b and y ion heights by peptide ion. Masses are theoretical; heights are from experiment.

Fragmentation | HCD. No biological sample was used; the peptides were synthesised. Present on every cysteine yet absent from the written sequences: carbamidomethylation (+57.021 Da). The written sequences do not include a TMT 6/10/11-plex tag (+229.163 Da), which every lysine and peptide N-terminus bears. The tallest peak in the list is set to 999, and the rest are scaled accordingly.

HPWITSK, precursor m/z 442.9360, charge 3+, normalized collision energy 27
- 232.158 (10) y2++
- 232.645 (10) b2++
- 282.681 (60) y3++
- 325.684 (879) b3++
- 367.229 (719) b1
- 376.276 (180) y1
- 382.226 (240) b4++
- 432.750 (60) b5++
- 463.308 (460) y2
- 480.789 (130) y6++
- 564.355 (999) y3
- 650.361 (200) b3
- 677.440 (310) y4
- 763.445 (40) b4
- 863.519 (20) y5

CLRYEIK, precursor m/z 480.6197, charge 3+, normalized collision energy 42
- 330.197 (232) b3++
- 376.276 (999) y1
- 390.201 (787) b1
- 411.728 (40) b4++
- 469.287 (20) y5++
- 476.250 (313) b5++
- 489.360 (585) y2
- 503.285 (282) b2
- 525.829 (91) y6++
- 532.792 (30) b6++
- 618.402 (232) y3
- 659.386 (20) b3
- 781.466 (182) y4
- 951.492 (30) b5

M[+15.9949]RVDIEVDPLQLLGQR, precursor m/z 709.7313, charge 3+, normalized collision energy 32
- 175.119 (73) y1
- 360.199 (97) y3
- 374.205 (366) b4++
- 462.785 (122) y8++
- 473.283 (122) y4
- 495.268 (122) b6++
- 544.802 (49) b7++
- 586.367 (146) y5
- 602.316 (779) b8++
- 650.842 (49) b9++
- 707.384 (49) b10++
- 714.426 (171) y6
- 771.413 (97) b11++
- 827.510 (73) y7
- 827.955 (49) b12++
- 924.562 (999) y8
- 989.529 (24) b6
- 1039.589 (97) y9
- 1138.658 (49) y10
- 1203.624 (49) b8
- 1267.700 (24) y11
- 1380.785 (122) y12

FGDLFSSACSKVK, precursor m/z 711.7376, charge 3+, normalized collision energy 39
- 376.276 (659) y1
- 377.239 (240) b1
- 416.805 (50) y3++
- 434.260 (90) b2
- 460.321 (140) y4++
- 475.344 (230) y2
- 540.336 (120) y5++
- 549.287 (999) b3
- 575.855 (90) y6++
- 619.371 (140) y7++
- 662.371 (290) b4
- 662.887 (270) y8++
- 736.421 (180) y9++
- 792.963 (430) y10++
- 809.440 (160) b5
- 829.934 (180) b11++
- 832.602 (40) y3
- 850.476 (70) y11++
- 878.987 (200) y12++
- 896.472 (60) b6
- 919.634 (100) y4
- 983.504 (70) b7
- 1054.541 (50) b8
- 1079.665 (80) y5
- 1150.702 (40) y6
- 1214.571 (30) b9
- 1237.734 (40) y7
- 1324.766 (70) y8